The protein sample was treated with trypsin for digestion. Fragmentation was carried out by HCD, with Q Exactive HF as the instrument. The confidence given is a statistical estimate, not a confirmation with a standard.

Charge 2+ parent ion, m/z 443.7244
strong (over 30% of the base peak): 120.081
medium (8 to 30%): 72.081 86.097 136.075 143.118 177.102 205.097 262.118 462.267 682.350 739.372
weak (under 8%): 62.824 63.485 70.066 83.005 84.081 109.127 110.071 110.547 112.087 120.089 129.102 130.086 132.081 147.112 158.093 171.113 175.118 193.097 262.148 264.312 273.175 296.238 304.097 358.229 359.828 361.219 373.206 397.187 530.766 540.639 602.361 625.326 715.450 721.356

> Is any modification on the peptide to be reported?
No, nothing to report.

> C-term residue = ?
That is arginine (R).

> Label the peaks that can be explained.
175.118 -> y(1) +R, 262.148 -> y(2) +S, 361.219 -> y(3) +V, 462.267 -> y(4) +T, 625.326 -> y(5) +Y, 682.350 -> y(6) +G, 739.372 -> y(7) +G, 205.097 -> b(2) +FG, 262.118 -> b(3) +G, 158.093 -> y(1)-NH3, 721.356 -> y(7)-H2O, 177.102 -> a(2), 72.081 -> immonium V, 112.087 -> immonium R-NH3, 120.081 -> immonium F, 136.075 -> immonium Y

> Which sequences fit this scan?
{"FGGYTVSR": "firm"}